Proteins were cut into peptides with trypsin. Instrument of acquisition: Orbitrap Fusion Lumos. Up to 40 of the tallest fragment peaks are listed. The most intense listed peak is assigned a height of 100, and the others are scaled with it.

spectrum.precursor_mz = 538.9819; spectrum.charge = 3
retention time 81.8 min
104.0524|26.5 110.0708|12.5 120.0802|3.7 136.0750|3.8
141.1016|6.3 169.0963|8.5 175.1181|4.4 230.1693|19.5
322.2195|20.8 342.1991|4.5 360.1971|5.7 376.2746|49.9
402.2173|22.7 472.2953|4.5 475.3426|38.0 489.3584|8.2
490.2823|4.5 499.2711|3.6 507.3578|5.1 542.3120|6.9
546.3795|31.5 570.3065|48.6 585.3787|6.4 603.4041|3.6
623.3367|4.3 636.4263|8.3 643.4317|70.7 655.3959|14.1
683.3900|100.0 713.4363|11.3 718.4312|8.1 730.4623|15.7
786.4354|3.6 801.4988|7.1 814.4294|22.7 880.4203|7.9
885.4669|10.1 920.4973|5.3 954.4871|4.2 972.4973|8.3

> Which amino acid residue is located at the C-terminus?
Lysine (K)

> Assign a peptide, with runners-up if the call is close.
1) (tmt)-GDPALMASPAVK(tmt) | very high, 99%

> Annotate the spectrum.
104.0524 → Imm-M
141.1016 → PA-CO internal
169.0963 → PA internal
230.1693 → whole tag
322.2195 → y4^2
376.2746 → y1
402.2173 → b2
475.3426 → y2
499.2711 → b3
542.3120 → a4
546.3795 → y3
570.3065 → b4
643.4317 → y4
655.3959 → a5
683.3900 → b5
713.4363 → y5-NH3
730.4623 → y5
786.4354 → a6
801.4988 → y6
814.4294 → b6
885.4669 → b7
954.4871 → b8-H2O
972.4973 → b8

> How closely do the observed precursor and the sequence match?
m/z (calc) = 538.9812; error = +1.4 ppm.

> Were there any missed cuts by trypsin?
No, none.

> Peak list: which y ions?
y1, y2, y3, y4, y5 and y6.